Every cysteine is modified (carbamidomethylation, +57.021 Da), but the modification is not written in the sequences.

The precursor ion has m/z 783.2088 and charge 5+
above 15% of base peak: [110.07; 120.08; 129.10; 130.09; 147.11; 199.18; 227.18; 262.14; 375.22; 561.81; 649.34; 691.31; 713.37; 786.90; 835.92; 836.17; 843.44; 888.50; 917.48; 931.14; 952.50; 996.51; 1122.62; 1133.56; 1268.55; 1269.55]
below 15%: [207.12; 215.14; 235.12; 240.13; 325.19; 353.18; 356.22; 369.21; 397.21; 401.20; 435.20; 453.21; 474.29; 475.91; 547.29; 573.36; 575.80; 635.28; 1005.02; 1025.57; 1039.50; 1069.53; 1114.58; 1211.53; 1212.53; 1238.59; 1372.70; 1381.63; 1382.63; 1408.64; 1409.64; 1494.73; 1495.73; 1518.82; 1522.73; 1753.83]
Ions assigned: immonium H = 110.07, immonium F = 120.08, y1-18 = 129.10, y1-17 = 130.09, y1 = 147.11, LL-28 internal = 199.18, PH-28 internal = 207.12, LL internal = 227.18, PH internal = 235.12, y2 = 262.14, y3 = 375.22, PEGL internal = 397.21, SDVV internal = 401.20, b3 = 435.20, HISD internal = 453.21, y4 = 474.29, b11^3 = 475.91, b8^2 = 547.29, y10^2 = 561.81, y5 = 573.36, b9^2 = 575.80, b10^2 = 649.34, b11^2 = 713.37, b12^2 = 786.90, b13^2 = 843.44, y8 = 888.50, b15^2 = 952.50, y18-17^2 = 996.51, y18^2 = 1005.02, y9 = 1025.57, b17^2 = 1069.53, y10 = 1122.62, b18^2 = 1133.56, y24-18^2 = 1372.70, y14 = 1518.82
Likeliest peptide: RYDREFLLGFQFIFASM[Oxidation]QKPEGLPHISDVVLDK - 99%
Calculated monoisotopic mass: 3911.0080 Da
Source protein: Eukaryotic translation initiation factor 4 gamma 1 (EIF4G1, Q04637)
Location: 611-643
Neutral mass: 3911.008 Da

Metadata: The sample is from Homo sapiens. The study asks how cells balance plasma membrane budding and late endosome fusion in extracellular vesicle release, following up a CRISPRa screen that identified MARCKSL1 as a regulator of CD63 surface display. These runs are gel bands from TurboID proximity biotinylation pull-downs used to find MARCKSL1 interaction partners in human cells. Cleaved with trypsin. Fragmented using HCD.